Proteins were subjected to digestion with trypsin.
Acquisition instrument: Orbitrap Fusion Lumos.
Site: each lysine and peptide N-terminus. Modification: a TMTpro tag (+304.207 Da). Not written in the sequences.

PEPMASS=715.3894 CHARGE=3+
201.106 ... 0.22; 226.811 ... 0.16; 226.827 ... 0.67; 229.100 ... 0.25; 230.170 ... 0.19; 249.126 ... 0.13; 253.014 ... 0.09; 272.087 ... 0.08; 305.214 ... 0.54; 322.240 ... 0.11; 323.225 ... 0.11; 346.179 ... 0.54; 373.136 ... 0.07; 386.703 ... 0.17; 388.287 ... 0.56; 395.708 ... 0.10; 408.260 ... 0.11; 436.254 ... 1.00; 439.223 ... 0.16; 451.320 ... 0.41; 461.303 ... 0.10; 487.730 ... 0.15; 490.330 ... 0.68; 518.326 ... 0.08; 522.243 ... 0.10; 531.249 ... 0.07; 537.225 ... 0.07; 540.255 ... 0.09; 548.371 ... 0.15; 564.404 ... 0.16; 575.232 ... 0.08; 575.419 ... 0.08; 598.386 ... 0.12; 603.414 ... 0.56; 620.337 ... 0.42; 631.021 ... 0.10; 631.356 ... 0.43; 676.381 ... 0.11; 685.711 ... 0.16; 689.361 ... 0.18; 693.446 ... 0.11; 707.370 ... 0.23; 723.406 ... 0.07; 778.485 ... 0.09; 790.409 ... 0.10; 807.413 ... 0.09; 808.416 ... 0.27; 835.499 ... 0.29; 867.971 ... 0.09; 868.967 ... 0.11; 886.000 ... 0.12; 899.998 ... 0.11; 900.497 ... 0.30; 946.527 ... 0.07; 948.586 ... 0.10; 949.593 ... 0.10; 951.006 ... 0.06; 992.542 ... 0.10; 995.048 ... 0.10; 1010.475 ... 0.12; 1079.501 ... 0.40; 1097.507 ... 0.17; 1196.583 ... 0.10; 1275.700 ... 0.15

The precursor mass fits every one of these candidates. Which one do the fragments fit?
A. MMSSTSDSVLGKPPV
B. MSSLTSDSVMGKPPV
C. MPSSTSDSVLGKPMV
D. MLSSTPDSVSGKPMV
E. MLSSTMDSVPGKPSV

Answer: C
Matches (b and y ions) = 1 for A, 2 for B, 13 for C, 7 for D and 2 for E.

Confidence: firm, 99%
Explained peaks:
- 436.254: b1
- 603.414: int(LGK)
- 305.214: whole tag
- 346.179: y3
- 620.337: b3
- 1079.501: b8-18
- 835.499: y5
- 808.416: b5
- 707.370: b4
- 689.361: b4-18
- 1097.507: b8
- 249.126: y2
- 1010.475: b7
- 899.998: b12(2+)
- 408.260: a1
- 1196.583: b9
- 949.593: y6+i
- 948.586: y6
- 790.409: b5-18
- 778.485: y4
- 575.232: int(PSSTSD)